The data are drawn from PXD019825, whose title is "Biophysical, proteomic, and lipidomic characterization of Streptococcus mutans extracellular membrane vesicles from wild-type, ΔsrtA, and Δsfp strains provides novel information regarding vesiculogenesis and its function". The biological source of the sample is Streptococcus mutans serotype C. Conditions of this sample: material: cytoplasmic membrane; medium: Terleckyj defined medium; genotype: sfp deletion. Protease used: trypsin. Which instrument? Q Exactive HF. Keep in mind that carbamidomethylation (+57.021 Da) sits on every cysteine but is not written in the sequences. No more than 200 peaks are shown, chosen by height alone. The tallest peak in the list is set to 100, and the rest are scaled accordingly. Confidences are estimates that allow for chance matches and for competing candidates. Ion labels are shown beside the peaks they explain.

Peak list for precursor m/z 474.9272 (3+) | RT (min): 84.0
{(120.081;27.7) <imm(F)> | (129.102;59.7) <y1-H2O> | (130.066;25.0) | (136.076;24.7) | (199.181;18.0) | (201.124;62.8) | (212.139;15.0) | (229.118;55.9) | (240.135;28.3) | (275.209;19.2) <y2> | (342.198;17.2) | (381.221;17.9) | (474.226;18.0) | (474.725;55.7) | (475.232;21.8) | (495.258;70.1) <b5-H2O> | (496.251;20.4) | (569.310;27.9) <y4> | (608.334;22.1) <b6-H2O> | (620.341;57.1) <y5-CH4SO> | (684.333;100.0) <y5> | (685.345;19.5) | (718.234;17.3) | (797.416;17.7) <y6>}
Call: QGVLDLIDFM(ox)KK, 0.90
PTMs: oxidation on M10
Bond coverage: 4 of 11
Protein: Phosphoserine aminotransferase (serC, Q8DSV3)
Taxon: Streptococcus mutans
Precursor neutral mass: 1421.760 Da
Order not fixed by the main ion series: Q1-L6, F9-M10